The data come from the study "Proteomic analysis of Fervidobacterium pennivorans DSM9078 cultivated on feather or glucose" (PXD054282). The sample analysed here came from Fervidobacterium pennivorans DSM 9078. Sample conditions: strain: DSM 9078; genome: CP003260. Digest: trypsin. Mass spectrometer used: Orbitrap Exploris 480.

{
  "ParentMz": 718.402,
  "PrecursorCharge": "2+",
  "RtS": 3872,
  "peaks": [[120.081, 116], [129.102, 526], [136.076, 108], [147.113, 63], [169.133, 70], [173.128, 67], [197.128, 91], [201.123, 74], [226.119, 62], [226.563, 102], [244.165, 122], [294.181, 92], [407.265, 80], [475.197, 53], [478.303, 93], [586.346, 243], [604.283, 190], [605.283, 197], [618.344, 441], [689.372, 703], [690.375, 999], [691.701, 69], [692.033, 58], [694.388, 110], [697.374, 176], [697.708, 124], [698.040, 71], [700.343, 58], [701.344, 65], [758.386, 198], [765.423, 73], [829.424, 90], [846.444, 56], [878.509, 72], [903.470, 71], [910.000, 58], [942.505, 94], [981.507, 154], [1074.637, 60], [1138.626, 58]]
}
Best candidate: TVPPVIAPLPEM(ox)R - 85% / other - 15%
Modifications: oxidation on M12 | Monoisotopic mass: 1434.7905 Da | Intensity explained: 24% | Protein: Cobalamin binding protein (Ferpe_1994, H9UEU9) | Residues: 261-273 | Observed mass: 1434.789 Da | Specificity: one end was not made by the enzyme | Residues the ladder does not order: T1-V2, P4-V5, P8-R13
Interpreted peaks:
y6	758.386
y7	829.424
y8	942.505
y10	1138.626
y11(2+)	618.344
b2	201.123
y6-CH4SO	694.388
y7-CH4SO	765.423
y8-CH4SO	878.509
y11-CH4SO(2+)	586.346
a2	173.128